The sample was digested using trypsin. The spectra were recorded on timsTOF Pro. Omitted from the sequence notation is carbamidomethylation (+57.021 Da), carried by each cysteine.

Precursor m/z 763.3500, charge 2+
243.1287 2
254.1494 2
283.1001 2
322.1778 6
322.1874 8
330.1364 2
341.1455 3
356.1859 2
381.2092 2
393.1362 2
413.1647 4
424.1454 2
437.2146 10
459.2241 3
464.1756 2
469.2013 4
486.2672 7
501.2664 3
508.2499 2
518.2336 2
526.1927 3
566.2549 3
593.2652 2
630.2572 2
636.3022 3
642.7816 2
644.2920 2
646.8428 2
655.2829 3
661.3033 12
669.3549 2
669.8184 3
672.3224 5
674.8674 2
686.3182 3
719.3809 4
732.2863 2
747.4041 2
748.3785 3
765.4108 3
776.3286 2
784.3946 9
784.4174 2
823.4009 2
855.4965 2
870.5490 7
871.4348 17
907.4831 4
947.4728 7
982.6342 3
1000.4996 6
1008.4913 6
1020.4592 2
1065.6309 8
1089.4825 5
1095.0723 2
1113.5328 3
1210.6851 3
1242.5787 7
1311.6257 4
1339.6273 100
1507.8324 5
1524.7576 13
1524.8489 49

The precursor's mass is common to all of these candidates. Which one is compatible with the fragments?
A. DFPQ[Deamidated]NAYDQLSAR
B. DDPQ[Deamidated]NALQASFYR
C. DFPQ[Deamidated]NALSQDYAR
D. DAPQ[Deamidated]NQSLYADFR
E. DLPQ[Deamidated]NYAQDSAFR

(D)
b and y ions matched: 0 for A, 0 for B, 0 for C, 10 for D and 1 for E.

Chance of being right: 0.98
Peak assignments: {"322.1874": "y(2)", "437.2146": "y(3)", "508.2499": "y(4)", "784.3946": "y(6)", "871.4348": "y(7)", "1113.5328": "y(9)", "1242.5787": "y(10)", "1339.6273": "y(11)", "413.1647": "b(4)", "1089.4825": "b(10)", "661.3033": "y(11)-H2O^2", "341.1455": "internal PQ[Deamidated]N", "469.2013": "internal PQ[Deamidated]NQ"}